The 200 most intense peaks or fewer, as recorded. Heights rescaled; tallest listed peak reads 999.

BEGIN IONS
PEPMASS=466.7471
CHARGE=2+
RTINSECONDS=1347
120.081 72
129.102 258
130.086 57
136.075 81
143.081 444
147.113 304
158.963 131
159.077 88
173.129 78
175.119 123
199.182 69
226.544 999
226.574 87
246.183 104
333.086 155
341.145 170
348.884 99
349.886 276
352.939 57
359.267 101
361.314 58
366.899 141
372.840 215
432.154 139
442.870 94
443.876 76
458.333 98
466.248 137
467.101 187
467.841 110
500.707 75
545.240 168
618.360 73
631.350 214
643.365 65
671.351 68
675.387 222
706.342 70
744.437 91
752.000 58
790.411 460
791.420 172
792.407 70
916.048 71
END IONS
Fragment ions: 147.113 y1, 246.183 y2, 359.267 y3, 458.333 y4, 618.360 y5, 675.387 y6, 790.411 y7, 143.081 b2, 129.102 y1-H2O, 130.086 y1-NH3, 333.086 int(DGC(cam)), 432.154 int(DGC(cam)V), 791.420 y7 isotope
Leading candidate: AADGC(cam)VLVK, confident
PTMs: carbamidomethylation on C5 | Monoisotopic mass: 931.4797 Da | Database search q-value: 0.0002 | Order taken from the database: none

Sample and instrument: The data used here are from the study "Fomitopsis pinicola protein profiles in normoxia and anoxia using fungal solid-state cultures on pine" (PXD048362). This one is from Fomitopsis pinicola. Digestion enzyme: trypsin. Recorded on Orbitrap Exploris 480.